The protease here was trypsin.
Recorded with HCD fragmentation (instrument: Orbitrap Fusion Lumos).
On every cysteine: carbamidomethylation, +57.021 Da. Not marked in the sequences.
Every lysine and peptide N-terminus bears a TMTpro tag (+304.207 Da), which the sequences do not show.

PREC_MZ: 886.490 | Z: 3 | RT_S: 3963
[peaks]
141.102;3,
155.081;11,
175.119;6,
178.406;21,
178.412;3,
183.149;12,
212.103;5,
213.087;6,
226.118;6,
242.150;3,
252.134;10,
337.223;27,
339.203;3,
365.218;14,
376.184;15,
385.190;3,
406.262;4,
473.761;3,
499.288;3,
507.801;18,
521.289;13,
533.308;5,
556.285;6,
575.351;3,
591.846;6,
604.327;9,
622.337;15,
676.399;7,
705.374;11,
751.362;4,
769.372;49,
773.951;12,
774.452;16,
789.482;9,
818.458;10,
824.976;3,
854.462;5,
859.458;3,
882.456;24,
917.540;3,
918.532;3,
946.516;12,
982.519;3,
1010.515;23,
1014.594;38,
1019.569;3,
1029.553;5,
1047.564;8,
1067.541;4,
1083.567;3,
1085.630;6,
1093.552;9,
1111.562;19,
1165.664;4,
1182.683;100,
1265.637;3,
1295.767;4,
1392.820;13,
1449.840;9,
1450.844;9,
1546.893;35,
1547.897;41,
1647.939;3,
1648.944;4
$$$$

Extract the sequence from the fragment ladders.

Converting the precursor at m/z 886.490 (3+) to neutral mass gives 2656.448 Da.

The y ions, taken from the C-terminus, build up from water plus a proton (19.018):
y1 175.119: +156.101 = R
y? 575.351: +400.232 = an open gap
y? 676.399: +101.048 = T
y? 789.482: +113.083 = L/I
y? 917.540: +128.058 = Q
y? 1014.594: +97.054 = P
y? 1085.630: +71.036 = A
y? 1182.683: +97.053 = P
y? 1295.767: +113.084 = L/I
y? 1392.820: +97.053 = P
y? 1449.840: +57.020 = G
y? 1546.893: +97.053 = P
y? 1647.939: +101.046 = T
Gap between the last y ion and the whole peptide (MH+): 1009.52 = an open gap

Beginning at a proton (1.007), read the b ions from the N-terminus:
b1 406.262: +405.255 = T with the terminal +304.21
b2 521.289: +115.027 = D
b3 622.337: +101.048 = T
b4 769.372: +147.035 = M(+15.99)
b5 882.456: +113.084 = L/I
b6 1010.515: +128.059 = Q
b7 1111.562: +101.047 = T
b9 1265.637: +154.075 = a gap that could be G + P

Sequence with mass gaps: TDTM[Oxidation]LQTPGPLPAPQLT[gap 400.232]R. Mass does not tell L from I, so L stands for either.

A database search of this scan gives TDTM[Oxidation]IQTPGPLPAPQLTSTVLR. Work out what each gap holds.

400.232 Da is STVL, whose residues add up to 400.232.
Whole peptide: calculated 2656.443 Da, measured 2656.448.

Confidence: near certain, 99%
Annotated peaks: 155.081 internal PG | 175.119 y1 | 226.118 internal PQ | 242.150 internal IQ | 252.134 internal PGP | 339.203 internal PQL | 365.218 internal PGPL | 406.262 b1 | 499.288 y9-NH3++ | 507.801 y9++ | 521.289 b2 | 533.308 internal PGPLPA | 575.351 y5 | 591.846 y11++ | 604.327 b3-H2O | 622.337 b3 | 676.399 y6 | 705.374 b4-CH4SO | 751.362 b4-H2O | 769.372 b4 | 773.951 y15++ | 774.452 y15++ iso1 | 789.482 y7 | 818.458 b5-CH4SO | 854.462 a5 | 882.456 b5 | 917.540 y8 | 946.516 b6-CH4SO | 982.519 a6 | 1010.515 b6 | 1014.594 y9 | 1047.564 b7-CH4SO | 1083.567 a7 | 1085.630 y10 | 1093.552 b7-H2O | 1111.562 b7 | 1165.664 y11-NH3 | 1182.683 y11 | 1265.637 b9 | 1295.767 y12 | 1392.820 y13 | 1449.840 y14 | 1450.844 y14 iso1 | 1546.893 y15 | 1547.897 y15 iso1 | 1647.939 y16 | 1648.944 y16 iso1